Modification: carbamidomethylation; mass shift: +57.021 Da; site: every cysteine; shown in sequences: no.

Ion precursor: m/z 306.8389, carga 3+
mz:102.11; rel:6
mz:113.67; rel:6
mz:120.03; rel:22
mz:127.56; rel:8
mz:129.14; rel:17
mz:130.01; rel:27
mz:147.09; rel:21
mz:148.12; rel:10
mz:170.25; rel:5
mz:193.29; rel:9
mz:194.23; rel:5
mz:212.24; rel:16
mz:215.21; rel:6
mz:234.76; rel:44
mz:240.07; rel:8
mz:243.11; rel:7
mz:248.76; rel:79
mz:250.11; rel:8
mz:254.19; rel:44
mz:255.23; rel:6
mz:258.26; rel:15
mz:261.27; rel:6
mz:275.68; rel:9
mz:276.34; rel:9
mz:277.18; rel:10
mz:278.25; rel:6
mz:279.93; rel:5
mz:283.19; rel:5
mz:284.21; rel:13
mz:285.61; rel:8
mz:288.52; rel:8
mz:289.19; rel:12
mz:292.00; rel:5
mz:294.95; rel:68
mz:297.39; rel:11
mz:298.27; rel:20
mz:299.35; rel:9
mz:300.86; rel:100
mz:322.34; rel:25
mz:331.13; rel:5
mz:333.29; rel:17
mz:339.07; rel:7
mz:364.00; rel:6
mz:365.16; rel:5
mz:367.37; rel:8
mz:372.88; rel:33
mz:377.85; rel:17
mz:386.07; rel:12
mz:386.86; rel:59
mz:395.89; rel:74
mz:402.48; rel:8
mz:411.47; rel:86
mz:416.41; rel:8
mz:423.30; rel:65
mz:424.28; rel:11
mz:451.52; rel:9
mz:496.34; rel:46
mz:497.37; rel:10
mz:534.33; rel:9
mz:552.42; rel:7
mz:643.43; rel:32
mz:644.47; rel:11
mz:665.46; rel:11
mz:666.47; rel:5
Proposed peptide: PREIEFK [more likely than not] or PREIFEK [less likely]
The peaks leave doubt about the order of one residue pair.
Neutral mass: 917.495 Da
Annotation (best match): 147.09 y1 | 423.30 y3 | 212.24 y3++ | 665.46 y5 | 333.29 y5++ | 411.47 y6++ | 254.19 b2 | 496.34 b4 | 248.76 b4++ | 386.86 b6++ | 129.14 y1-H2O | 277.18 y2-NH3 | 377.85 b6-H2O++ | 300.86 parent-H2O+++ | 120.03 F immonium | 424.28 y3 13C | 497.37 b4 13C | 666.47 y5 13C

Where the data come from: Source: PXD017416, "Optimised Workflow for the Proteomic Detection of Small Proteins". The analysed material came from Bacillus subtilis subsp. subtilis str. 168. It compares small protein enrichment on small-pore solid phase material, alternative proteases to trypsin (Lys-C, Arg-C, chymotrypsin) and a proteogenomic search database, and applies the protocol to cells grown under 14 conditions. Experimental condition: strain: 168 trp+; material: cells (intracellular proteins); extract: Lys-C digest; method: LTQ Orbitrap Elite, CID. The digest was prepared with trypsin. Fragmentation mode: CID. Fragment tolerance: 0.5 m/z.